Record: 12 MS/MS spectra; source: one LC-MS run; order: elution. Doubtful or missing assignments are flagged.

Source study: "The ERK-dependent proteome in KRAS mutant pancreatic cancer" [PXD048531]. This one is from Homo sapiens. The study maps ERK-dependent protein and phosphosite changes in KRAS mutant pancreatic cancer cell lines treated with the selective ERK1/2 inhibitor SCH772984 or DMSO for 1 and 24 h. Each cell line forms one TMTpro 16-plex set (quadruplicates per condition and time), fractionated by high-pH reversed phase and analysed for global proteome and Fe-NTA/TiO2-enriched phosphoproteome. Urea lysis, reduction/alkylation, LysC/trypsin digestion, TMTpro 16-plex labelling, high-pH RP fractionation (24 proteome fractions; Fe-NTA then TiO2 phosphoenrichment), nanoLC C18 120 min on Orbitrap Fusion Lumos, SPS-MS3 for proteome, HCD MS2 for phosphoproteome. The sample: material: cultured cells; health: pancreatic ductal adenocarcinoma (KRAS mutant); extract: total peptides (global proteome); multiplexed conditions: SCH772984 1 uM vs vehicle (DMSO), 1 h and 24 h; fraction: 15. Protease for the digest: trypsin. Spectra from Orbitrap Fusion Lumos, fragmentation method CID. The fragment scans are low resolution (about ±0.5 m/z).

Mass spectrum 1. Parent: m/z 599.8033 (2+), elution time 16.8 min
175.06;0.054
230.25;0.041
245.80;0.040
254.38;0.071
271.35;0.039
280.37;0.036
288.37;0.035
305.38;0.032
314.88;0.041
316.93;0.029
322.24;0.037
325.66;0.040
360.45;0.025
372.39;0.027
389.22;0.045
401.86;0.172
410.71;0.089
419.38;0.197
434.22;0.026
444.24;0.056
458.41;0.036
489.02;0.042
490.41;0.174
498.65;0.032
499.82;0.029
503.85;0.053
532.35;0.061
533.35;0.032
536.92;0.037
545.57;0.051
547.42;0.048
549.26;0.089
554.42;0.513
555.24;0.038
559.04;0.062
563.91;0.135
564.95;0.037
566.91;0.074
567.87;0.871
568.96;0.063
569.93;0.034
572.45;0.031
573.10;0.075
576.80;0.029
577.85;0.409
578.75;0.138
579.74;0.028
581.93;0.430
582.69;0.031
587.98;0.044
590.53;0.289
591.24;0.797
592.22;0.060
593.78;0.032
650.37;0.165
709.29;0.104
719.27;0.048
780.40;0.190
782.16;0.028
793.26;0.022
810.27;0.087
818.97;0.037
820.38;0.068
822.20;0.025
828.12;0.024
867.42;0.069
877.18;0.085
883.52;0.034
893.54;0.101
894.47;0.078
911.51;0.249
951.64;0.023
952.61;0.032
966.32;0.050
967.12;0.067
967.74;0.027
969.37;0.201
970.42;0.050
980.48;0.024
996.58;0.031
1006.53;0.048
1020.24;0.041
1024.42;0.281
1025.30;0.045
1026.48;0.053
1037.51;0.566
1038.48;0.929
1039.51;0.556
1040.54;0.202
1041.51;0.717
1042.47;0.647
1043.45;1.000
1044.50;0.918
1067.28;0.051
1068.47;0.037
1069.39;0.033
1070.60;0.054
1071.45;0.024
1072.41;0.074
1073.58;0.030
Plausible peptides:
#1 (tmtpro)-NAC(cam)C(cam)TLR (near certain)
Chemical formula: C41[13C]7H84N14[15N]2O15S2
Mass error: +0.1 ppm
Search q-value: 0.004
Fragment assignments: 591.24 prec-H2O++ | 1024.42 b6 | 911.51 b5 | 419.38 b1 | 780.40 y6 | 490.41 b2 | 650.37 b3 | 709.29 y5 | 893.54 b5-H2O | 549.26 y4 | 810.27 b4 | 175.06 y1 | 1006.53 b6-H2O | 1025.30 b6 iso1 | 389.22 y3 | 288.37 y2

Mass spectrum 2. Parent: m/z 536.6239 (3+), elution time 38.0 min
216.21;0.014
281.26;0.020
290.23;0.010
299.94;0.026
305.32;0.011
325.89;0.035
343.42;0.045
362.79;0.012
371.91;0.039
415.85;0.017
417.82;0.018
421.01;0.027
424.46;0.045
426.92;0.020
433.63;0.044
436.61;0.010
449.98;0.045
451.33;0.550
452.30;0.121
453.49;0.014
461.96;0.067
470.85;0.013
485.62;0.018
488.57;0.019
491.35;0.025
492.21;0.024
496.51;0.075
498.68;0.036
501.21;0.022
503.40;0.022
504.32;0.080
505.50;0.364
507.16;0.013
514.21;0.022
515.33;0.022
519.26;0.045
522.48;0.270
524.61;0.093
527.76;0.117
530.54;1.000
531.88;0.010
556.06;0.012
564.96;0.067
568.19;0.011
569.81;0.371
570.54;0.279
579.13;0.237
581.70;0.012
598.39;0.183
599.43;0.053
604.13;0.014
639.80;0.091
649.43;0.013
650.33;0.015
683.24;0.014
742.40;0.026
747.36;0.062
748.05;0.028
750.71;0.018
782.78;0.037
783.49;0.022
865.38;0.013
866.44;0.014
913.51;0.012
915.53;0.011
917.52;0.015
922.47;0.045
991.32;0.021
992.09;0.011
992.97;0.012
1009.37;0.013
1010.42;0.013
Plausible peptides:
#1 (tmtpro)-TQDSEGSFK(tmtpro) at M+1 (near certain)
Chemical formula: C57[13C]14H113N13[15N]4O24
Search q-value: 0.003
Fragment assignments: 530.54 prec-H2O+++ | 451.33 y1 | 569.81 b8-H2O++ | 505.50 b7++ | 579.13 b8++ | 598.39 y2 | 452.30 y1 iso1 | 461.96 b6++ | 599.43 y2 iso1 | 343.42 y3++ | 922.47 b6 | 371.91 y4++ | 299.94 y2++ | 742.40 y4

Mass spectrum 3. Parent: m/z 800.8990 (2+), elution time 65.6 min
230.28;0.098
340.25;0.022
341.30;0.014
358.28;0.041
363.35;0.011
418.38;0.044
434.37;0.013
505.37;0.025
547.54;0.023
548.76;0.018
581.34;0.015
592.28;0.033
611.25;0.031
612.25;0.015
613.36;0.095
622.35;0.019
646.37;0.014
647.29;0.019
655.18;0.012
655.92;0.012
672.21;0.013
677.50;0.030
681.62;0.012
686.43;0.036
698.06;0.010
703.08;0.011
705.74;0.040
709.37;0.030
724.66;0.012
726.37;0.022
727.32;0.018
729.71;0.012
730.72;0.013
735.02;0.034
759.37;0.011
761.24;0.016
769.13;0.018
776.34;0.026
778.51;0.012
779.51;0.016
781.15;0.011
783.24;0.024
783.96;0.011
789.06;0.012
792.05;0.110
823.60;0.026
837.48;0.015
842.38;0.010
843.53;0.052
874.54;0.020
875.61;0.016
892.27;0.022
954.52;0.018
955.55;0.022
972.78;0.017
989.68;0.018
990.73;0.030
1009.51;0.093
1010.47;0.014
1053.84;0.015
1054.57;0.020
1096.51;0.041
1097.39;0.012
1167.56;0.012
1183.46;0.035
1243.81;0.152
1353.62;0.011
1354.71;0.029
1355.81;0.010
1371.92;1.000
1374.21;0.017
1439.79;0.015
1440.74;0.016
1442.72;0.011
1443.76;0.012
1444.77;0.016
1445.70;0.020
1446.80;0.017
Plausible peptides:
#1 (tmtpro)-IYQNGESFQPN (near certain)
Chemical formula: C65[13C]7H106N16[15N]2O23
Mass error: -1.2 ppm
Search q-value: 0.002
Source protein: CCN family member 1 (CCN1, O00622)
Position in protein: 106-116
Organism: Homo sapiens
Fragment assignments: 1371.92 b9 | 1243.81 b8 | 792.05 prec-H2O++ | 230.28 y2 | 1009.51 b6 | 418.38 b1 | 1096.51 b7 | 358.28 y3 | 1183.46 y10 | 592.28 y5 | 709.37 b3 | 1354.71 b9-NH3 | 823.60 b4 | 505.37 y4 | 340.25 y3-H2O | 892.27 y8 | 874.54 y8-H2O | 1010.47 b6 iso1 | 1097.39 b7 iso1 | 1355.81 b9-NH3 iso1

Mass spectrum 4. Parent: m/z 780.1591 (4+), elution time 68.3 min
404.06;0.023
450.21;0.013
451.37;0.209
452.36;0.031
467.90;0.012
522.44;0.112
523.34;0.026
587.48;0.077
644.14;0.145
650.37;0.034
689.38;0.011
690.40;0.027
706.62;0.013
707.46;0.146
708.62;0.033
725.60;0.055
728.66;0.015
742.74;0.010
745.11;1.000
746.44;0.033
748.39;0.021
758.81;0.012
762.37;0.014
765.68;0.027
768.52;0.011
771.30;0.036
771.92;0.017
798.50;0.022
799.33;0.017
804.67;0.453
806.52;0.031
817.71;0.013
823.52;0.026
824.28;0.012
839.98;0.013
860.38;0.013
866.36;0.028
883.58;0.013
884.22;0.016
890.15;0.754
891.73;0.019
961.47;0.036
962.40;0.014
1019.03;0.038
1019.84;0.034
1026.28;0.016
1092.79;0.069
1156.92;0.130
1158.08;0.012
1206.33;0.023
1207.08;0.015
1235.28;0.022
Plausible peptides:
#1 (tmtpro)-TSRPENAIIYNN(deam)NEDFQVGQAK(tmtpro) (toss-up)
#2 (tmtpro)-TSRPENAIIYN(deam)NNEDFQVGQAK(tmtpro) (long shot)
#3 (tmtpro)-TSRPEN(deam)AIIYNNNEDFQVGQAK(tmtpro) (long shot)
#4 (tmtpro)-TSRPENAIIYNNN(deam)EDFQVGQAK(tmtpro) (long shot)
Source protein: Transketolase (TKT, P29401)
Position in protein: 472-493
Organism: Homo sapiens
Fragment assignments, taking the likeliest candidate: 451.37 y1 | 707.46 y4 | 644.14 b9++ | 1156.92 b17++ | 522.44 y2 | 587.48 b8++ | 1092.79 b16++ | 725.60 b10++ | 1019.03 b15++ | 650.37 y3 | 746.44 b4 | 708.62 y4 iso1 | 806.52 y5 | 452.36 y1 iso1 | 690.40 y4-NH3 | 523.34 y2 iso1 | 1206.33 b18++ | 1235.28 y19++

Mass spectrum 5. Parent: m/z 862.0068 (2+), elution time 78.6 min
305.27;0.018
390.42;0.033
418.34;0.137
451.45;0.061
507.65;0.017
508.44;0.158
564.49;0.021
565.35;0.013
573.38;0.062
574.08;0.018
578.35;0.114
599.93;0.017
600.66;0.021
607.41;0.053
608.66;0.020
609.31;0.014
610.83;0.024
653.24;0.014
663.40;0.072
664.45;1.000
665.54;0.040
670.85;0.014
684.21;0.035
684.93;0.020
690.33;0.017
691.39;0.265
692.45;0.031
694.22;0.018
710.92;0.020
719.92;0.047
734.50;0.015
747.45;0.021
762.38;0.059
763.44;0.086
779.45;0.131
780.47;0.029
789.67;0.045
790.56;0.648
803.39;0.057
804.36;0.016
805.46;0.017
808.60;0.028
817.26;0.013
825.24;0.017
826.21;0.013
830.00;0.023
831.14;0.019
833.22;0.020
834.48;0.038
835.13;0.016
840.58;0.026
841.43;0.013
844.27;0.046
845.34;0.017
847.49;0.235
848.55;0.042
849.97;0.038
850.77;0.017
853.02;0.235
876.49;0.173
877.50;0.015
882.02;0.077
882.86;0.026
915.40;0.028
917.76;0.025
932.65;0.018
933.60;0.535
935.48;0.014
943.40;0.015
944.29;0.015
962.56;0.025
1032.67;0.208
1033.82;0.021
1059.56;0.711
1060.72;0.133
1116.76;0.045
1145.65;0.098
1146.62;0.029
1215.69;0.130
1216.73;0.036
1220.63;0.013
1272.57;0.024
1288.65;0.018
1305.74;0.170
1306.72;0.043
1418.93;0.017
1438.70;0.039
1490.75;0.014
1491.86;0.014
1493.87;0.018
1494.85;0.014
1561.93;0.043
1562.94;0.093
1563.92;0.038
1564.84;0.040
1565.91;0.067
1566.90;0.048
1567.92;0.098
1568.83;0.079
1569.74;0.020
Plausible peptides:
#1 (tmtpro)-IC(cam)IVGPN(deam)GVGK(tmtpro) (near certain)
Chemical formula: C64[13C]14H133N15[15N]4O21S
Mass error: -0.3 ppm
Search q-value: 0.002
Source protein: ATP-binding cassette sub-family F member 1 (ABCF1, Q8NE71)
Position in protein: 654-664
Organism: Homo sapiens
Fragment assignments: 664.45 y4 | 1059.56 b7 | 790.56 b4 | 933.60 y7 | 691.39 b3 | 847.49 b5 | 853.02 prec-H2O++ | 1032.67 y8 | 876.49 y6 | 1305.74 y10 | 508.44 y2 | 418.34 b1 | 1060.72 b7 iso1 | 779.45 y5 | 1215.69 b9 | 578.35 b2 | 1145.65 y9 | 663.40 a3 | 573.38 y9++ | 451.45 y1 | 607.41 y3 | 1116.76 b8 | 1306.72 y10 iso1 | 848.55 b5 iso1 | 665.54 y4 iso1 | 1216.73 b9 iso1 | 692.45 b3 iso1 | 780.47 y5 iso1 | 1146.62 y9 iso1 | 1272.57 b10 | 1033.82 y8 iso1 | 877.50 y6 iso1

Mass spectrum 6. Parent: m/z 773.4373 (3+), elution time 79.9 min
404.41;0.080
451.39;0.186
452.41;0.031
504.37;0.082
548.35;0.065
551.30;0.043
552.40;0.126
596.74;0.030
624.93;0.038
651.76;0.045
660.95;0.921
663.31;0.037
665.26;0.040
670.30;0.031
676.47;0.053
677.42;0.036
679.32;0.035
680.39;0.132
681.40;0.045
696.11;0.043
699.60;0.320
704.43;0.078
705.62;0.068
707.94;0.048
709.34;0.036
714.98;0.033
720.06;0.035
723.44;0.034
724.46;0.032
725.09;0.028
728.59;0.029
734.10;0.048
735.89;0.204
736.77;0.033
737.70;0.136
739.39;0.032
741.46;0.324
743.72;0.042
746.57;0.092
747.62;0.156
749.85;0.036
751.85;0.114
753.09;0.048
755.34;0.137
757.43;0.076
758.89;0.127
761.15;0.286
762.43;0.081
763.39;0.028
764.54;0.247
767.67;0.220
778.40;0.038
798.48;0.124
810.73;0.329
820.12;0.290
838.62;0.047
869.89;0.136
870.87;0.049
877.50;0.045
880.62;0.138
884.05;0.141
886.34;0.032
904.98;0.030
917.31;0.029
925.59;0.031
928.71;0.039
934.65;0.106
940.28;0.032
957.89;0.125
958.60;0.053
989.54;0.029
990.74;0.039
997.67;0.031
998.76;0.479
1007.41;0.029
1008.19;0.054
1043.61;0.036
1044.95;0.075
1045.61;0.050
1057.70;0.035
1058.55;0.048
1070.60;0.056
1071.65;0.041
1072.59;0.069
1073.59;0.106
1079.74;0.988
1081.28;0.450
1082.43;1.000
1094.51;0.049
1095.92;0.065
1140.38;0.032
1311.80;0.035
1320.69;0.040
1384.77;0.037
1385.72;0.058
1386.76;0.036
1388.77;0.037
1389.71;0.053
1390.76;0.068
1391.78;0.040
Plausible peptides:
#1 (tmtpro)-VFEGNRPTN(deam)SIVFTK(tmtpro) (near certain)
Chemical formula: C93[13C]14H170N22[15N]4O30
Mass error: -1.1 ppm
Source protein: Glucose-6-phosphate isomerase (GPI, P06744)
Position in protein: 467-481
Organism: Homo sapiens
Fragment assignments: 660.95 b9++ | 998.76 y6 | 810.73 b12++ | 699.60 y3 | 820.12 y12++ | 761.15 b11++ | 767.67 prec-H2O+++ | 451.39 y1 | 884.05 b13++ | 737.70 b4 | 680.39 b3 | 552.40 y2 | 957.89 y14++ | 798.48 y4 | 934.65 b14++ | 504.37 b6++ | 404.41 b1 | 551.30 b2 | 1320.69 b9 | 1311.80 y9 | 452.41 y1 iso1

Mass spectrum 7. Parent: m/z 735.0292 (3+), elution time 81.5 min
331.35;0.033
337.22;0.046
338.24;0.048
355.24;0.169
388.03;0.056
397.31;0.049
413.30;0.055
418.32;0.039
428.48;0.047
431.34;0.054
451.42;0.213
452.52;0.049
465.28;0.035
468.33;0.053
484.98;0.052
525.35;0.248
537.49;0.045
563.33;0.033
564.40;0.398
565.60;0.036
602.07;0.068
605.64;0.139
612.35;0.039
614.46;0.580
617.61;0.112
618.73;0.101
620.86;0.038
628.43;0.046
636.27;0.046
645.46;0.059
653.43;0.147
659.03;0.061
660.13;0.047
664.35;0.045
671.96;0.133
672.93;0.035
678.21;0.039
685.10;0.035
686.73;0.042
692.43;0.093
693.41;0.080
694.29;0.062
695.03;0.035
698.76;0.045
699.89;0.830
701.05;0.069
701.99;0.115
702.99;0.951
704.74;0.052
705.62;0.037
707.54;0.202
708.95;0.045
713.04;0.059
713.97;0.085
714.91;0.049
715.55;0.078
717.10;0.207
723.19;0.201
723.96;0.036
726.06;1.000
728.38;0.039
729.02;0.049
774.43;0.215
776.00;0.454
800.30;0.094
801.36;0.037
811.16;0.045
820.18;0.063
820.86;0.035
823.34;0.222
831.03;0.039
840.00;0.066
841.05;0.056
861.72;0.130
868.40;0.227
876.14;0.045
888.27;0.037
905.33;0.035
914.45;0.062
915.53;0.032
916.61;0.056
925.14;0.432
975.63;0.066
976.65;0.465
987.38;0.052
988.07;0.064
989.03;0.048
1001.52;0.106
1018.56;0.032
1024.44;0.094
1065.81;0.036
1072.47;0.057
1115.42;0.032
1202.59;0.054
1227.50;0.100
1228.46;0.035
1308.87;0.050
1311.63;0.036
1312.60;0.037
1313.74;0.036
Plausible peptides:
#1 (tmtpro)-C(cam)VPLSDPESNFQGLQAH (near certain)
Chemical formula: C89[13C]7H148N24[15N]2O31S
Mass error: -1.9 ppm
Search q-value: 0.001
Source protein: GDH/6PGL endoplasmic bifunctional protein (H6PD, O95479)
Position in protein: 623-639
Organism: Homo sapiens
Fragment assignments: 614.46 y11++ | 976.65 b6 | 776.00 b11++ | 925.14 b14++ | 564.40 b2 | 525.35 y5 | 868.40 b13++ | 774.43 b4 | 355.24 y3 | 653.43 y6 | 671.96 y12++ | 1001.52 y9 | 1227.50 y11 | 1024.44 b16++ | 840.00 b12++ | 914.45 y8 | 1202.59 b8 | 468.33 y4 | 338.24 y3-NH3 | 337.22 y3-H2O | 1228.46 y11 iso1 | 465.28 b1 | 915.53 y8 iso1

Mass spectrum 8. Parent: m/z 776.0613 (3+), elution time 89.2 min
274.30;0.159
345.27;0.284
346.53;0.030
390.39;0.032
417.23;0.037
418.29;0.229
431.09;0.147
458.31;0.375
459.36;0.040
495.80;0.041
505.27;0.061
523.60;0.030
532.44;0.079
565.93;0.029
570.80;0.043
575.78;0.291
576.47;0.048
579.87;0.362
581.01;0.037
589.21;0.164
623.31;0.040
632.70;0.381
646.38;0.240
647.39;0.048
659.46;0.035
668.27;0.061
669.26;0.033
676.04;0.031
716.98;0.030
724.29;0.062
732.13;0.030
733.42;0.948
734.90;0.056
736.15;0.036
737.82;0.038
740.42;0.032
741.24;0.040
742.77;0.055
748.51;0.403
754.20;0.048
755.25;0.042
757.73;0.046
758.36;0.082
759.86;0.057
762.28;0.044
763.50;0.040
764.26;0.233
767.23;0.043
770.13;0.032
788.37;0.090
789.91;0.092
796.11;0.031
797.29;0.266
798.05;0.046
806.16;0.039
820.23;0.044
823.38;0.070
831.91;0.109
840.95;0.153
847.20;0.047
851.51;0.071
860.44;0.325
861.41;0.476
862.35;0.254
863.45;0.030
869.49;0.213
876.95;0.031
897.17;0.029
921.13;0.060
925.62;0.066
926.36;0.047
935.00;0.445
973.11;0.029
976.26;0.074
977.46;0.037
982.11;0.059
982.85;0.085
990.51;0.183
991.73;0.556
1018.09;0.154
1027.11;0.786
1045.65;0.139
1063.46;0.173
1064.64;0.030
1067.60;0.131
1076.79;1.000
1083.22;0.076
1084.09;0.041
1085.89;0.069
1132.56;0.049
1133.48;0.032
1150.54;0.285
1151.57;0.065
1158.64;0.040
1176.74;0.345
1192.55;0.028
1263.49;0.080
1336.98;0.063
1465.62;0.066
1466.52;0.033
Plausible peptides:
#1 (tmtpro)-ISGADIN(deam)SIC(cam)QESGMLAVR (near certain)
Chemical formula: C90[13C]7H165N25[15N]2O34S2
Mass error: -0.4 ppm
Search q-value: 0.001
Source protein: 26S proteasome regulatory subunit 6B (PSMC4, P43686)
Position in protein: 370-388
Organism: Homo sapiens
Fragment assignments: 1076.79 b18++ | 733.42 y7 or y13++ | 1027.11 b17++ | 991.73 b16++ | 861.41 b6 | 935.00 b15++ | 748.51 b5 | 632.70 y11++ | 458.31 y4 | 579.87 b9-H2O++ | 1176.74 b9 | 860.44 b14-H2O++ | 575.78 y10++ | 1150.54 y10 | 345.27 y3 | 797.29 b12++ | 646.38 y6 | 418.29 b1 | 869.49 b14++ | 990.51 y9 | 1063.46 b8 | 589.21 y5 or b9++ | 274.30 y2 | 1018.09 b17-H2O++ | 840.95 b13++ | 1045.65 b8-H2O | 1067.60 b18-H2O++ | 831.91 b13-H2O++ | 789.91 y14++ | 788.37 b12-H2O++ | 1263.49 y11 | 1465.62 y13 | 1151.57 y10 iso1 | 505.27 b2 | 647.39 y6 iso1 | 495.80 y9++ | 459.36 y4 iso1 | 1466.52 y13 iso1 | 390.39 a1 | 676.04 y12++ | 1064.64 b8 iso1

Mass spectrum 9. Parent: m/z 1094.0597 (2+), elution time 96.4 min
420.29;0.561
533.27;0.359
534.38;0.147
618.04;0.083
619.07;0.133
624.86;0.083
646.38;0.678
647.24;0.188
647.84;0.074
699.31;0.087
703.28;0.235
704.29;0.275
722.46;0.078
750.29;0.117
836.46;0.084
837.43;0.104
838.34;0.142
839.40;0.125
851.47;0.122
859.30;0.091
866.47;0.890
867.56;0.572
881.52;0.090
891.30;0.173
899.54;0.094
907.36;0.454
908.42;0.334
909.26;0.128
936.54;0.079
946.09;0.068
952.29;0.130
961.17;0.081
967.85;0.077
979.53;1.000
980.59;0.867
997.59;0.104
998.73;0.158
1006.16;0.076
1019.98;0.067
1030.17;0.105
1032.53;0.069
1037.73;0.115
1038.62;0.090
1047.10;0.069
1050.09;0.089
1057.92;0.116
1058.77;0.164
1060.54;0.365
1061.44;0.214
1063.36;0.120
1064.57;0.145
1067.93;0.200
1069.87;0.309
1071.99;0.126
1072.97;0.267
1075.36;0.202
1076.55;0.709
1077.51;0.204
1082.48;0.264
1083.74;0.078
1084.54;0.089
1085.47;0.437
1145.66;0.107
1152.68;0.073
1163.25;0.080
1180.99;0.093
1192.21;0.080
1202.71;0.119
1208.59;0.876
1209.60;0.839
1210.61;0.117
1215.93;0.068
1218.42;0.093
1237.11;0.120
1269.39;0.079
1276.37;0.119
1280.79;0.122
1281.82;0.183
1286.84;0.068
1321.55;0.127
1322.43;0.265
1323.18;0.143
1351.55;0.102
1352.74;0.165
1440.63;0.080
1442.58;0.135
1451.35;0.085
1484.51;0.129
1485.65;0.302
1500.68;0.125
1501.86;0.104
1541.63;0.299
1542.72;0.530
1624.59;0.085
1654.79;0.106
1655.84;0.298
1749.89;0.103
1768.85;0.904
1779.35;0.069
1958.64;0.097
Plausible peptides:
#1 (tmtpro)-DLLGYLN(deam)GEASTSASIDR (toss-up)
Fragment assignments: 979.53 b6 | 866.47 b5 | 1208.59 y12 | 1209.60 y12 iso1 | 1076.55 b7-H2O | 646.38 b3 | 867.56 b5 iso1 | 420.29 b1 | 907.36 y9 | 1085.47 prec-H2O++ | 533.27 b2 | 908.42 y9 iso1 | 1541.63 y15 | 703.28 b4 | 647.24 b3 iso1 | 534.38 b2 iso1 | 1484.51 y14 | 1321.55 y13 | 1654.79 y16 | 1351.55 b10 | 836.46 y8

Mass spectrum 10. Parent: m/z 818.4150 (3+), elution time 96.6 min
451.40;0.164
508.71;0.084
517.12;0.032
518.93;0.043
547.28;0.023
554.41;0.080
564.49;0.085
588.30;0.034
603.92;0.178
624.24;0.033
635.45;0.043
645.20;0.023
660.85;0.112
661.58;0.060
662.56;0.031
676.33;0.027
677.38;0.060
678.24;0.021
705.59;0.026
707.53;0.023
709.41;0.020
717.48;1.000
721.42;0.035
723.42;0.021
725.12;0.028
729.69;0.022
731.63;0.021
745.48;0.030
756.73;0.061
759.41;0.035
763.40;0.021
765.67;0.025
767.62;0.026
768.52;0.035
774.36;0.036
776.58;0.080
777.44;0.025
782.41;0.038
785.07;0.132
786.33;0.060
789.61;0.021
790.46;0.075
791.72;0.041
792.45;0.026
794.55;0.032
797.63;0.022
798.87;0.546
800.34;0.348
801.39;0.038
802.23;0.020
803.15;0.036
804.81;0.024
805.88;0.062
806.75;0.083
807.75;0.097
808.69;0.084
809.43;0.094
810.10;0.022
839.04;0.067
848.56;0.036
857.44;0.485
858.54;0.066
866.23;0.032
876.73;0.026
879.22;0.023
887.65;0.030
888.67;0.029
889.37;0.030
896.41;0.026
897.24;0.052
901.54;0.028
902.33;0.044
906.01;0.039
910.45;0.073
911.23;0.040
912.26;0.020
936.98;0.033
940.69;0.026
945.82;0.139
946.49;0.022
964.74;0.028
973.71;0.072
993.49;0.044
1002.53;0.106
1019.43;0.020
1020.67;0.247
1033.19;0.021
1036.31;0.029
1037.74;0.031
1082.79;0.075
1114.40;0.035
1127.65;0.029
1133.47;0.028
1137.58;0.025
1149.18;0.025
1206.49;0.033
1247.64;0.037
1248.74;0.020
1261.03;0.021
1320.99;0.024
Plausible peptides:
#1 (tmtpro)-SIEELC(cam)AVNLYGPDAQVDR (near certain)
Chemical formula: C99[13C]7H170N26[15N]2O36S
Mass error: +0.1 ppm
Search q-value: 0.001
Source protein: DNA-dependent protein kinase catalytic subunit (PRKDC, P78527)
Position in protein: 1427-1445
Organism: Homo sapiens
Fragment assignments: 717.48 b10++ | 798.87 b11++ | 857.44 y8 | 800.34 y7 | 1020.67 y9 | 603.92 b8++ | 660.85 b9++ | 1002.53 y9-H2O | 554.41 b7++ | 801.39 y7 iso1 | 1247.64 y11 | 588.30 y5 | 763.40 b4 | 1248.74 y11 iso1

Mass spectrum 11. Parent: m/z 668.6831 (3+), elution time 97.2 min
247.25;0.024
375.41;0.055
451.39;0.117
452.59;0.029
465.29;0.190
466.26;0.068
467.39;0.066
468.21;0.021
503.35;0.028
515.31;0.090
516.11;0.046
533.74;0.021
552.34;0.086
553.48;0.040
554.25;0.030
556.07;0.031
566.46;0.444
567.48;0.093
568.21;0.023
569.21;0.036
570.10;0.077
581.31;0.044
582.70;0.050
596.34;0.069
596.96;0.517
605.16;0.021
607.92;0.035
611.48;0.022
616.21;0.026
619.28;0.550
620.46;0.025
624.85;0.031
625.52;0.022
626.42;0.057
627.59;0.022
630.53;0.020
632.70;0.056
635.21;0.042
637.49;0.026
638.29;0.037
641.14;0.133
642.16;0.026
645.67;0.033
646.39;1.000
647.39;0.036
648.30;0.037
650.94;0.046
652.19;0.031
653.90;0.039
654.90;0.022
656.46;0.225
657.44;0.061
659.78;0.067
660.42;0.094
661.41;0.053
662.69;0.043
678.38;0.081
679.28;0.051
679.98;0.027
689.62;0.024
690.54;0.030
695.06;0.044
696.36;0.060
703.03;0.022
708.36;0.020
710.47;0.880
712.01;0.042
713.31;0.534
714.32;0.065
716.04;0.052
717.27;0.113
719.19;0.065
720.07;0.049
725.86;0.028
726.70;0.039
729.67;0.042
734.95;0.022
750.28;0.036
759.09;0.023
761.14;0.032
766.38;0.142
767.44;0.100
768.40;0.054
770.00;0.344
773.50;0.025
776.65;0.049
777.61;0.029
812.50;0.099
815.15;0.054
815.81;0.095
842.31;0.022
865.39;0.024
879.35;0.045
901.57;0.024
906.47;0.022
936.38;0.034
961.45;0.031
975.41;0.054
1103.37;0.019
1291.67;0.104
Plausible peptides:
#1 (tmtpro)-EPELQQYVPQLQNN (very likely)
Chemical formula: C82[13C]7H139N21[15N]2O29
Mass error: -0.5 ppm
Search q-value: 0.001
Source protein: Eukaryotic translation initiation factor 3 subunit A (EIF3A, Q14152)
Position in protein: 421-434
Organism: Homo sapiens
Fragment assignments: 646.39 b8++ | 713.31 y6 | 596.96 b7++ | 451.39 b5++ | 1291.67 b8 | 812.50 y7 | 815.81 b11++ | 660.42 b3 | 515.31 b6++ | 714.32 y6 iso1 | 975.41 y8 | 661.41 b3 iso1 | 503.35 a2 | 773.50 b4 | 901.57 b5 | 247.25 y2 | 1103.37 y9

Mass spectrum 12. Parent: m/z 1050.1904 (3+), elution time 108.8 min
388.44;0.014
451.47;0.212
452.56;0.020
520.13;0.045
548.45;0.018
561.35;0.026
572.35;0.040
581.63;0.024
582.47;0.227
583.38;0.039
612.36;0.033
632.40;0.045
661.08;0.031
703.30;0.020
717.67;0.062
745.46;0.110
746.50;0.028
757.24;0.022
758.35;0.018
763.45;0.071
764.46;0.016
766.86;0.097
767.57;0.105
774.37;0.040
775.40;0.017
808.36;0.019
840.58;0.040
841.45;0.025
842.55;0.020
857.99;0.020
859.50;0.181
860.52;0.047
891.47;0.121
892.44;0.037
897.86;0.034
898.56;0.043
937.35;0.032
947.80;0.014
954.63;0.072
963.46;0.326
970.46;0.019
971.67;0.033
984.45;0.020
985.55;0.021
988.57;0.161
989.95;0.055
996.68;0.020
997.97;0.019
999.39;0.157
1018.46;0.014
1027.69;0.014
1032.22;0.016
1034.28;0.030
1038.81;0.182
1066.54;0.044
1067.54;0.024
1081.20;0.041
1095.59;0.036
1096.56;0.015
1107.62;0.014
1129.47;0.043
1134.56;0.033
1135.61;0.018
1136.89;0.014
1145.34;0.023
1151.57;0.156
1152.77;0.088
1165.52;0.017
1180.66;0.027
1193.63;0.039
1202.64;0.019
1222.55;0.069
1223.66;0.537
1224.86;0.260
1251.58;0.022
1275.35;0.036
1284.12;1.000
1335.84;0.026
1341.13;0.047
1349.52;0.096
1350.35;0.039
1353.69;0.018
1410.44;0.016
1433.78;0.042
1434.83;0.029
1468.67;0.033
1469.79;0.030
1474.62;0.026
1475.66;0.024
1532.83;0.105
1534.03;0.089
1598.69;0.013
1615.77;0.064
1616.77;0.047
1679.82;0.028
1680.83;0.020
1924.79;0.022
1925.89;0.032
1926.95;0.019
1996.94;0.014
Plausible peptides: unidentified